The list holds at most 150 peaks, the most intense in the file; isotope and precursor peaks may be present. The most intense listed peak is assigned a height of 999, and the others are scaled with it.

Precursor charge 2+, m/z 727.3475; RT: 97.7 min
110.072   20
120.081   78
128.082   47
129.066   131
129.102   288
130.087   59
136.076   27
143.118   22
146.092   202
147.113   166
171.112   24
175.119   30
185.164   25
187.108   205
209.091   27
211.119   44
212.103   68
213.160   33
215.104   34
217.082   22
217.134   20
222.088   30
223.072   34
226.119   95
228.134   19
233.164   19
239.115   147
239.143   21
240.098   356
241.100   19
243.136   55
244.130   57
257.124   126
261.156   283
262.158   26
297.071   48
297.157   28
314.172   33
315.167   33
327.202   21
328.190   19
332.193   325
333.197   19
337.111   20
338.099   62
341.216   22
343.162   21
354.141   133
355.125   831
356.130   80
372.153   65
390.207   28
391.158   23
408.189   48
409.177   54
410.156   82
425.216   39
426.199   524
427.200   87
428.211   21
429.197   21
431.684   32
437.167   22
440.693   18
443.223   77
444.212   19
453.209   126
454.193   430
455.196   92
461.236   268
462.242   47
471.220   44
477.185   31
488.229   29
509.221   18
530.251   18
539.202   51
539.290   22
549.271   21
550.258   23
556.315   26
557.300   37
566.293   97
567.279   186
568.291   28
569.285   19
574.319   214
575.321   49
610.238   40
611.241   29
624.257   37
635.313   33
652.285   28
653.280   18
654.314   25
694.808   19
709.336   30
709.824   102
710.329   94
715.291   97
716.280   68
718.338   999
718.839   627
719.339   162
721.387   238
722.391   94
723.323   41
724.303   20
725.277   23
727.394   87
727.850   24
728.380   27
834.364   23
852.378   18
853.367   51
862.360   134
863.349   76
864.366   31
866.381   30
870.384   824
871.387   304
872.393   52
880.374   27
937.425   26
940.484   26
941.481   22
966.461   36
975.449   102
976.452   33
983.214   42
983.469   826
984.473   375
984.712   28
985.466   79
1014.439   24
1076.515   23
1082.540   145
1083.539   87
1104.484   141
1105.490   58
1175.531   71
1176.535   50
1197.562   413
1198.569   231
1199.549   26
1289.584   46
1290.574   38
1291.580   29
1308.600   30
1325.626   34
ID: QQDVLC[Methylthio]FLEANK 0.99
PTMs: methylthio (MMTS) blocking on C6
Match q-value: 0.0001
Peaks accounted for:
y1 147.11
y2 261.16
y3 332.19
y4 461.24
y5 574.32
y6 721.39
y7 870.38
y8 983.47
y9 1082.54
y10 1197.56
y11 1325.63
b2 257.12
b3 372.15
b4 471.22
b7 880.37
y1-H2O 129.10
y1-NH3 130.09
y2-NH3 244.13
y3-NH3 315.17
y4-H2O 443.22
y4-NH3 444.21
y5-H2O 556.32
y5-NH3 557.30
y7-H2O 852.38
y7-NH3 853.37
y11-NH3 1308.60
y11-H2O^2+ 654.31
b2-H2O 239.12
b2-NH3 240.10
b3-H2O 354.14
b3-NH3 355.13
b4-H2O 453.21
b4-NH3 454.19
b5-H2O 566.29
b5-NH3 567.28
b6-H2O 715.29
b6-NH3 716.28
b7-H2O 862.36
b7-NH3 863.35
b8-H2O 975.45
b9-H2O 1104.48
b10-H2O 1175.53
precursor-H2O^2+ 718.34
internal-VL-CO 185.16
internal-DV-CO 187.11
internal-VL 213.16
internal-DV 215.10
internal-LE 243.14
internal-C[Methylthio]F 297.07
internal-LEA 314.17
internal-DVL 328.19
internal-QDV 343.16
internal-LC[Methylthio]F 410.16
internal-LEAN 428.21
internal-DVLC[Methylthio] 477.19
internal-C[Methylthio]FLE 539.20
imm. F 120.08
b2-NH3 isotope 241.10
y2 isotope 262.16
y3 isotope 333.20
b3-NH3 isotope 356.13
b4-NH3 isotope 455.20
y4 isotope 462.24
y5 isotope 575.32
precursor-H2O^2+ isotope 718.84
precursor-H2O^2+ 2nd isotope 719.34
y6 isotope 722.39
y7 isotope 871.39
y7 2nd isotope 872.39
b8-H2O isotope 976.45
y8 isotope 984.47
y9 isotope 1083.54
b9-H2O isotope 1105.49
b10-H2O isotope 1176.54
y10 isotope 1198.57

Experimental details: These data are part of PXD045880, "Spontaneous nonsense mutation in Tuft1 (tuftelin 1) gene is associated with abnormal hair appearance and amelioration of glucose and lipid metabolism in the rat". Source species: Rattus norvegicus. Sample conditions: strain: BXH6 recombinant inbred; material: liver; genotype: Tuft1 nonsense mutant. Digestion was done with trypsin. Measured on Orbitrap Exploris 480 (HCD).